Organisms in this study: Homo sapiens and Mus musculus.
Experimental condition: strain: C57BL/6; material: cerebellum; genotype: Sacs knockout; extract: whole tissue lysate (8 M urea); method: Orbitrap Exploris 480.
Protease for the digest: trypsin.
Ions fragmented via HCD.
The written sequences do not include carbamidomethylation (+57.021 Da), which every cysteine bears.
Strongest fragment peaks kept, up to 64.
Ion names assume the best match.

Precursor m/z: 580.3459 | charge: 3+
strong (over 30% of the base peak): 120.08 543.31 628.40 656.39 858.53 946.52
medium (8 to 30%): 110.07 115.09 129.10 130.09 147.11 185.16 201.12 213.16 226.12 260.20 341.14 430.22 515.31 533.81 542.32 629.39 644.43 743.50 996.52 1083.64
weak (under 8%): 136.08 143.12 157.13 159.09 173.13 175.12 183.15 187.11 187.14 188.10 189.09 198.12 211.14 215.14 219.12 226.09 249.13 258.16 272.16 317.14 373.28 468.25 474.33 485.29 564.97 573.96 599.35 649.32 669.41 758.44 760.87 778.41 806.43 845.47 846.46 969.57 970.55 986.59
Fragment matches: y1 +K 147.11, y2 +L 260.20, y3 +I 373.28, y3^2 187.14, y4 +T 474.33, y6 +GL 644.43, y7 +V 743.50, y8 +D 858.53, y9 +Q 986.59, y10 +P 1083.64, y10^2 542.32, b2 +CR 317.14, b3 +I 430.22, b4 +I 543.31, b4^2 272.16, b5 +I 656.39, b8 +PQD 996.52, y1-H2O 129.10, y1-NH3 130.09, y9-NH3 969.57, y9-NH3^2 485.29, y10-NH3^2 533.81, a4 515.31, a5 628.40, int(IP-CO) 183.15, int(PQ-CO) 198.12, int(IP) 211.14, int(LT) 215.14, int(PQ) 226.12, int(PQD) 341.14
Likeliest peptide: CRIIIPQDVGLTILK (confidence 99%)
Backbone bonds with an ion: 12 of 14; Precursor neutral mass: 1738.016 Da; Order not shown by the fragments: C1-R2, G10-L11